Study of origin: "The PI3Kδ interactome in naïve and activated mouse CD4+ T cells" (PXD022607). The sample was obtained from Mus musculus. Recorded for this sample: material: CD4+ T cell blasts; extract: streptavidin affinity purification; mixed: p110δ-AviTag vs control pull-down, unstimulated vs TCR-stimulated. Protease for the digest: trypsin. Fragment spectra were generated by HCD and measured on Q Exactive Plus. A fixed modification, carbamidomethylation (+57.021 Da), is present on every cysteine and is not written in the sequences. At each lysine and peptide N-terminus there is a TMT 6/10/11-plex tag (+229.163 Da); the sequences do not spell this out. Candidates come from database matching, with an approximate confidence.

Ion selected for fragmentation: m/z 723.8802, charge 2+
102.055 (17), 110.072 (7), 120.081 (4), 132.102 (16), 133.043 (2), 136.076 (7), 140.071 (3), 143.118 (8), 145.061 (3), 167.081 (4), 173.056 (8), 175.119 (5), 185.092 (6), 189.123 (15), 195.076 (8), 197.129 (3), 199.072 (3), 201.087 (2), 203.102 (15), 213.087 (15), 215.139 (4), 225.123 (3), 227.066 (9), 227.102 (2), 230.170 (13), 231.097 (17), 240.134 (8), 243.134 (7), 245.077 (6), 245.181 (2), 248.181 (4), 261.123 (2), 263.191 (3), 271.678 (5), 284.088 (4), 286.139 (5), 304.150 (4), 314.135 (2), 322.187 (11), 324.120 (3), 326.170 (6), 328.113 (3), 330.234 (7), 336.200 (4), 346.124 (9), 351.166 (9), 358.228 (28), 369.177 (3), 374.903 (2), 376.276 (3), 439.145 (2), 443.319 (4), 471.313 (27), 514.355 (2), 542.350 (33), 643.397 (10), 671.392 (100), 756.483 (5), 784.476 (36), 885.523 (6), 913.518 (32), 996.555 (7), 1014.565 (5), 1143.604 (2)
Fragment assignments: b4 = 671.392, b5 = 784.476, b3 = 542.350, b6 = 913.518, b1 = 358.228, b2 = 471.313, internal-ET = 231.097, imm. E = 102.055, y1 = 132.102, y2 = 189.123, internal-ET-H2O = 213.087, internal-ET-CO = 203.102, cleaved tag = 230.170, a4 = 643.397, internal-TED = 346.124, internal-ED-H2O = 227.066, internal-DG = 173.056, a1 = 330.234, b7-H2O = 996.555, internal-EL = 243.134, internal-ED = 245.077, a6 = 885.523, y3-H2O = 286.139, a5 = 756.483, b7 = 1014.565, y3 = 304.150, a2 = 443.319, internal-EL-CO = 215.139, internal-DG-CO = 145.061, internal-TED-H2O = 328.113, internal-EL-H2O = 225.123, a3 = 514.355, internal-AE = 201.087, b8 = 1143.604
Best candidate: QLAELETEDGL
Certainty: near certain, 99%
Formula: C59[13C]4H104N13[15N]O24 | Monoisotopic mass: 1445.7452 Da | Mass error: +0.4 ppm | Backbone bonds with an ion: 10 of 10 | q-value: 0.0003 | Species: Mus musculus | Neutral mass: 1445.746 Da | Order not fixed by the main ion series: none